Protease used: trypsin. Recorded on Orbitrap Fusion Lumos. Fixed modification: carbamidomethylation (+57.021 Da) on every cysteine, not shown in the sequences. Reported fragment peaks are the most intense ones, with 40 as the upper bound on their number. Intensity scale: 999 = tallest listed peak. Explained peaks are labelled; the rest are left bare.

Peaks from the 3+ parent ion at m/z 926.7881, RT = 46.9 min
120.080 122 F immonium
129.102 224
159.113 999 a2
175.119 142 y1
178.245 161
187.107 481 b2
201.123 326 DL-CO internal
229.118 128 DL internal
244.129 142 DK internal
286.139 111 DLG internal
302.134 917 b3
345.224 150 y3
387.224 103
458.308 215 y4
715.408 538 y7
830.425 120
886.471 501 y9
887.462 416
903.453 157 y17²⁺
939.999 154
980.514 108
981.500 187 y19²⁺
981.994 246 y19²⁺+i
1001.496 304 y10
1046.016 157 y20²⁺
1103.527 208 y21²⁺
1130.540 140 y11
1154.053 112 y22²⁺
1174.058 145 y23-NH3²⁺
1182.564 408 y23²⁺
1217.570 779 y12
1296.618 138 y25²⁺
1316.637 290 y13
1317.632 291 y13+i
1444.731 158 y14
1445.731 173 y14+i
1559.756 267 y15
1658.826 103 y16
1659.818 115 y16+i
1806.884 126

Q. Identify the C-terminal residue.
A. Arginine, i.e. R.

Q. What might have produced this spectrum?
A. SVDLGTN(deam)EGVFVDKVSEDGNGAEIGLR [99%]

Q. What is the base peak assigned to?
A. The peak at m/z 159.113 comes from a2, that is, the first 2 residues (SV), charge 1+, minus CO.

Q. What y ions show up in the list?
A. y1, y3, y4, y7, y9, y10, y11, y12, y13, y14, y15, y16, y17, y19, y20, y21, y22, y23 and y25.

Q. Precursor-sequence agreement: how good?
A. The error is +2.5 ppm, given a calculated m/z of 926.7858.

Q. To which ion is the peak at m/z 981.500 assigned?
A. Assignment for m/z 981.500: y19²⁺, i.e. the last 19 residues (GVFVDKVSEDGNGAEIGLR), charge 2+.